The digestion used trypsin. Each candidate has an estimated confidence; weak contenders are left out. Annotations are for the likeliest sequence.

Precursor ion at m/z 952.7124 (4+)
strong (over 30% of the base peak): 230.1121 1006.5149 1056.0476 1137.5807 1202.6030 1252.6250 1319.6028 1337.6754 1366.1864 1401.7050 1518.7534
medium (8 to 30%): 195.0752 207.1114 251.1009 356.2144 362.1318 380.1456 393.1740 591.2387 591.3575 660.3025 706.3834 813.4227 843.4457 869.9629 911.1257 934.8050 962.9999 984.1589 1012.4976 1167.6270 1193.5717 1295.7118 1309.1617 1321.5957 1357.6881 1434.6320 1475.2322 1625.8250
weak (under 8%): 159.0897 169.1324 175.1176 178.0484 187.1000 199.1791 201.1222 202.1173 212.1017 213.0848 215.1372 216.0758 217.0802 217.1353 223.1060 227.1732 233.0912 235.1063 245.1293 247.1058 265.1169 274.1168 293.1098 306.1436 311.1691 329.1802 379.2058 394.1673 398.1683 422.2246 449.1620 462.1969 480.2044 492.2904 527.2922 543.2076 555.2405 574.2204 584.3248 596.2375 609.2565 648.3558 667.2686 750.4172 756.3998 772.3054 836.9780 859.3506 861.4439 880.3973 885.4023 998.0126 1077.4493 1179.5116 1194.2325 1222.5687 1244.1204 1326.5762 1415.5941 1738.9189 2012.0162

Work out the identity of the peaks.
175.1176 y1 | 379.2058 y3 | 492.2904 y4 | 591.3575 y5 | 706.3834 y6 | 843.4457 y7 | 422.2246 y7 2+ | 527.2922 y9 2+ | 1167.6270 y10 | 1295.7118 y11 | 648.3558 y11 2+ | 756.3998 y13 2+ | 1625.8250 y14 | 813.4227 y14 2+ | 1738.9189 y15 | 869.9629 y15 2+ | 962.9999 y16 2+ | 2012.0162 y17 | 1006.5149 y17 2+ | 1056.0476 y18 2+ | 1137.5807 y19 2+ | 1252.6250 y21 2+ | 1309.1617 y22 2+ | 1337.6754 y23 2+ | 1366.1864 y24 2+ | 911.1257 y24 3+ | 1401.7050 y25 2+ | 934.8050 y25 3+ | 1475.2322 y26 2+ | 1518.7534 y27 2+ | 1193.5717 y31 3+ | 230.1121 b2 | 393.1740 b3 | 480.2044 b4 | 772.3054 b6 | 1077.4493 b9 | 861.4439 y15-NH3 2+ | 1244.1204 y21-NH3 2+ | 212.1017 b2-H2O | 213.0848 b2-NH3 | 462.1969 b4-H2O | 591.2387 b5-H2O | 202.1173 a2 | 207.1114 internal SF-CO | 215.1372 internal LT | 217.0802 internal SE | 223.1060 internal YS-CO | 233.0912 internal YS-H2O | 235.1063 internal SF | 251.1009 internal YS | 265.1169 internal EY-CO | 274.1168 internal SW | 293.1098 internal EY | 306.1436 internal SFA | 311.1691 internal LNT-H2O | 329.1802 internal LNT | 362.1318 internal YSE-H2O | 380.1456 internal YSE | 398.1683 internal YSF | 543.2076 internal YSEY | 159.0897 Imm-W

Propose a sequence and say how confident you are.
TQYSEYSFAGGLTEYVSWLNTDKNPIHDVLGFR (confidence 0.99)

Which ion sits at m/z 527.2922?
The identity of the m/z 527.2922 peak is y9 2+: the last 9 residues (PIHDVLGFR), charge 2+.

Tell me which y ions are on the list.
y1, y3, y4, y5, y6, y7, y9, y10, y11, y13, y14, y15, y16, y17, y18, y19, y21, y22, y23, y24, y25, y26, y27 and y31.